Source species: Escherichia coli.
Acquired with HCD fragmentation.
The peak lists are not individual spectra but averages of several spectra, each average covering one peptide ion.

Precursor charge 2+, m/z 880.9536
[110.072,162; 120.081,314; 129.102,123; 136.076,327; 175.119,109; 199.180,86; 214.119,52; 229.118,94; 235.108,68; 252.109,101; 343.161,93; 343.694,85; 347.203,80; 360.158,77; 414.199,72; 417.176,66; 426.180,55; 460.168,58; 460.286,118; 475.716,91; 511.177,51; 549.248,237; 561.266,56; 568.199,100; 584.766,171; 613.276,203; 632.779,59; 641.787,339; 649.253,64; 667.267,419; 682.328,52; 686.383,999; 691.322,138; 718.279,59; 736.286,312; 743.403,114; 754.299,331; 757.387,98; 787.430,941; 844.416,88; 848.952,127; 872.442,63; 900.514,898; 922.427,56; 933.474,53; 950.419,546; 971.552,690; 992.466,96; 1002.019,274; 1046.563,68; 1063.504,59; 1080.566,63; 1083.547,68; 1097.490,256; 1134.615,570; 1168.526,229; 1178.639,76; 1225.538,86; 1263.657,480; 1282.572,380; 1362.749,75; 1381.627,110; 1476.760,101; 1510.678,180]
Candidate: HNM(+15.99)ALVTIEDLVAYR, very likely
Formula: C77H125N21O24S | Explained intensity: 9% | Bond coverage: 5 of 14 | Organism: Escherichia coli
Ions assigned:
[110.072,162 (imm H); 120.081,314 (?); 129.102,123 (?); 136.076,327 (imm Y); 175.119,109 (y1); 199.180,86 (?); 214.119,52 (?); 229.118,94 (?); 235.108,68 (?); 252.109,101 (b2); 343.161,93 (?); 343.694,85 (?); 347.203,80 (?); 360.158,77 (?); 414.199,72 (?); 417.176,66 (?); 426.180,55 (?); 460.168,58 (?); 460.286,118 (?); 475.716,91 (?); 511.177,51 (?); 549.248,237 (?); 561.266,56 (?); 568.199,100 (?); 584.766,171 (?); 613.276,203 (?); 632.779,59 (?); 641.787,339 (?); 649.253,64 (?); 667.267,419 (?); 682.328,52 (b6); 686.383,999 (?); 691.322,138 (?); 718.279,59 (?); 736.286,312 (?); 743.403,114 (?); 754.299,331 (?); 757.387,98 (?); 787.430,941 (?); 844.416,88 (?); 848.952,127 (precursor-CH4SO²⁺); 872.442,63 (precursor-NH3²⁺); 900.514,898 (?); 922.427,56 (?); 933.474,53 (?); 950.419,546 (?); 971.552,690 (?); 992.466,96 (?); 1002.019,274 (?); 1046.563,68 (?); 1063.504,59 (?); 1080.566,63 (?); 1083.547,68 (?); 1097.490,256 (?); 1134.615,570 (?); 1168.526,229 (?); 1178.639,76 (y10); 1225.538,86 (?); 1263.657,480 (?); 1282.572,380 (?); 1362.749,75 (y12); 1381.627,110 (?); 1476.760,101 (?); 1510.678,180 (?)]